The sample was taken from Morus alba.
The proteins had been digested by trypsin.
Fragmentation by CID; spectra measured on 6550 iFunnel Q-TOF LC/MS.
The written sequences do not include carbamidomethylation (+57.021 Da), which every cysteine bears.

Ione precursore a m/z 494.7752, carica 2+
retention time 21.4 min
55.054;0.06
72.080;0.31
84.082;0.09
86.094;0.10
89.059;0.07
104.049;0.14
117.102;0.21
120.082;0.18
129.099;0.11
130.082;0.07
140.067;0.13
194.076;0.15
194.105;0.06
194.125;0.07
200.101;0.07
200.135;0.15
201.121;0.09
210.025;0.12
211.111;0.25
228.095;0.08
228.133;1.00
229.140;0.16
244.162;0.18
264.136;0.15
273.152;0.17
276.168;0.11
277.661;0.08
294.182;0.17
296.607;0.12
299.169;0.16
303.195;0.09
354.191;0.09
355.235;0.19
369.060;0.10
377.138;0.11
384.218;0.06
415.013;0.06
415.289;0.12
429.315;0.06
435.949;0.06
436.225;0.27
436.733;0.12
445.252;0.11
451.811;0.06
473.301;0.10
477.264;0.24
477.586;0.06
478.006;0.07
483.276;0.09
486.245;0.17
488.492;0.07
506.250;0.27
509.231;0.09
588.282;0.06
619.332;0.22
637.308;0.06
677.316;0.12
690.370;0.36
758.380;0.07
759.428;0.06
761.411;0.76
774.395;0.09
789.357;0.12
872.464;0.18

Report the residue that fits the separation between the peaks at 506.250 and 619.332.
With a residue mass of 113.084, leucine or isoleucine (L/I) matches the gap of 113.082.

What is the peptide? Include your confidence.
VQAALTETR 0.99

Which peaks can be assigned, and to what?
imm(V) = 72.080, imm(L/I) = 86.094, internal QA = 200.101, a2 = 200.135, b2-NH3 = 211.111, b2 = 228.133, y2 = 276.168, b3 = 299.169, y8-H2O++ = 436.225, y8-NH3++ = 436.733, y4 = 506.250, y5 = 619.332, y6 = 690.370, y7 = 761.411, y8-NH3 = 872.464

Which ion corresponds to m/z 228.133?
Ion b2 is the peak at m/z 228.133: the first 2 residues (VQ), charge 1+.